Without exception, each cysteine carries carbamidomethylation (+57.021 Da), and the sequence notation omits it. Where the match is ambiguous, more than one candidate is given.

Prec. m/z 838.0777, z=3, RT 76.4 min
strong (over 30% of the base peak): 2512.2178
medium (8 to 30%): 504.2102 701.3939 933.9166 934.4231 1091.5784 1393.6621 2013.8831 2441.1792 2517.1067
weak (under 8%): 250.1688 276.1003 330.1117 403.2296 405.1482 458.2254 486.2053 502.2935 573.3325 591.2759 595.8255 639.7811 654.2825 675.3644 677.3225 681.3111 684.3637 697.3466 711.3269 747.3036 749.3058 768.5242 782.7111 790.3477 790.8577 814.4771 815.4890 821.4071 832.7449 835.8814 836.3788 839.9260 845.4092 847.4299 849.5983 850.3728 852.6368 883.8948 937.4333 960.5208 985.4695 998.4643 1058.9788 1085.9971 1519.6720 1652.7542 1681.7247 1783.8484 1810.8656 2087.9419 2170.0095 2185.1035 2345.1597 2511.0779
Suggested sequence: APCDFNLKDFNVGGYIQAVLDR
Estimated confidence: high, 90%
Monoisotopic mass: 2511.2216 Da
Share of listed intensity explained: 43%
Stretches of unproven order: P2-N11, G13-Y15, L20-R22
Fragment assignments:
mz,ion
403.2296,y3
502.2935,y4
573.3325,y5
595.8255,y11^2
684.3637,y6-17
701.3939,y6
711.3269,b12^2
814.4771,y7
960.5208,y8-17
1091.5784,y10
1681.7247,b15-17
2441.1792,y21
2512.2178,p

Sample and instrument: The proteins had been digested by trypsin. The instrument used was timsTOF Pro.